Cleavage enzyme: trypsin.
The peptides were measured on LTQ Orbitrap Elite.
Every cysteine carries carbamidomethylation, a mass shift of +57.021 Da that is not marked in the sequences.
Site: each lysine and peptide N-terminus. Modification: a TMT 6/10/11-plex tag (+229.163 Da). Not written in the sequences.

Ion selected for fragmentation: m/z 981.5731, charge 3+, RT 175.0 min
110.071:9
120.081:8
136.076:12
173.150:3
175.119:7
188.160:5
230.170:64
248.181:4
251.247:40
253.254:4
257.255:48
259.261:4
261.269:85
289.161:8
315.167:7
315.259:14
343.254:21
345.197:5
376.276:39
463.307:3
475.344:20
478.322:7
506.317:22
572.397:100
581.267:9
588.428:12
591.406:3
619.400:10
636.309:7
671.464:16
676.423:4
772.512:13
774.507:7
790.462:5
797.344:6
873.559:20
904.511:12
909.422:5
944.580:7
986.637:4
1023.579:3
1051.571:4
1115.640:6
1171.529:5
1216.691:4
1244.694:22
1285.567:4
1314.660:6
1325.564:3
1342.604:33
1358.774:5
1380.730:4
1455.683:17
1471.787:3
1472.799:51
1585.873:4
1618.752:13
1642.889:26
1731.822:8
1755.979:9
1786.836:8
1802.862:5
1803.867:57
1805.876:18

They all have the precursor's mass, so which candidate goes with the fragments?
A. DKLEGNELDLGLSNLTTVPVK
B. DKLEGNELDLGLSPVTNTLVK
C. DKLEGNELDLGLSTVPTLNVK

Option A. The counts of b and y ions that match are 15 for A, 11 for B and 10 for C.

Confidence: confident, 99%
Assignments:
whole tag	230.170
int. LSN	315.167
b(1)+	345.197
y(1)+	376.276
y(2)+	475.344
y(3)+	572.397
y(4)+	671.464
y(5)+	772.512
y(6)+	873.559
b(4)+	944.580
y(7)+	986.637
b(6)+	1115.640
a(7)+	1216.691
b(7)+	1244.694
b(9)+	1472.799
b(10)+	1585.873
b(11)+	1642.889
b(12)+	1755.979
Another precursor seems to contribute: LYIGNNFLSEYEGGR/2 at m/z 981.00, with y(1)+ 175.119, y(3)+ 289.161, b(2)+ 506.317, y(5)+ 581.267, b(3)+ 619.400, b(4)+ 676.423, b(5)+ 790.462, y(7)+ 797.344, b(6)+ 904.511, b(7)+ 1051.571, y(10)+ 1171.529, y(12)+ 1342.604, b(10)+ 1380.730, y(13)+ 1455.683, y(14)+ 1618.752